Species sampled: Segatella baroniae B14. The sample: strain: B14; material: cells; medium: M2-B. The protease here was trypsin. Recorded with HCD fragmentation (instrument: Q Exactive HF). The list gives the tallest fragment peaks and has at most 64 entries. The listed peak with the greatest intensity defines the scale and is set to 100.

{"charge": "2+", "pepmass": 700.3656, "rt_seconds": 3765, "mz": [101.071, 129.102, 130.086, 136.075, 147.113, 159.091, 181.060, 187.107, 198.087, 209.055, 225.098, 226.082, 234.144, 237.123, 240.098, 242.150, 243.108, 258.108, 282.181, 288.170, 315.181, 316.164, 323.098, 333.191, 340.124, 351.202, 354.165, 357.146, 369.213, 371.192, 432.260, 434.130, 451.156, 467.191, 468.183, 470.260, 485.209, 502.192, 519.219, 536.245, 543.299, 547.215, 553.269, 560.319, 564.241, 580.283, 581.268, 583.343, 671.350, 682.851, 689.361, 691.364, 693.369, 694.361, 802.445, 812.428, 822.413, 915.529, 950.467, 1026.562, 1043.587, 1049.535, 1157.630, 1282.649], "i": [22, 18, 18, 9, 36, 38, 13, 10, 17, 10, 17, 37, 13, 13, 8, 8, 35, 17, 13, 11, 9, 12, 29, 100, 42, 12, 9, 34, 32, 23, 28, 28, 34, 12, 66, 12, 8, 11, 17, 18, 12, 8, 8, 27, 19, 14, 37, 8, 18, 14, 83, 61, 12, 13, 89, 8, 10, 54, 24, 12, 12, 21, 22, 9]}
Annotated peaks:
- 333.191: y2
- 802.445: y6
- 689.361: y5
- 468.183: b4-NH3
- 691.364: precursor-H2O++
- 915.529: y7
- 340.124: b3-NH3
- 159.091: W immonium
- 226.082: b2-NH3
- 581.268: b5-NH3
- 147.113: y1
- 243.108: b2
- 432.260: y3
- 560.319: y4
- 950.467: b8-H2O
- 371.192: internal-IEQ
- 101.071: a1
- 1157.630: y9
- 1049.535: b9-H2O
- 130.086: y1-NH3
- 671.350: y5-H2O
- 129.102: y1-H2O
- 258.108: internal-EQ
- 225.098: b2-H2O
- 580.283: b5-H2O
- 316.164: y2-NH3
- 1026.562: y8-NH3
- 470.260: internal-IEQV
- 693.369: b6-H2O
- 1043.587: y8
- 822.413: b7-H2O
- 315.181: y2-H2O
- 485.209: b4
- 242.150: internal-QL
- 240.098: internal-EQ-H2O
Top candidate: QNNQLIEQVWK 90%
PTMs: none
Molecular formula: C62H98N18O19
Calculated monoisotopic mass: 1398.7256 Da
Matched intensity: 71%
Bond coverage: 9 of 10
Organism: Segatella baroniae
Precursor neutral mass: 1398.717 Da
Order taken from the database: Q1-N2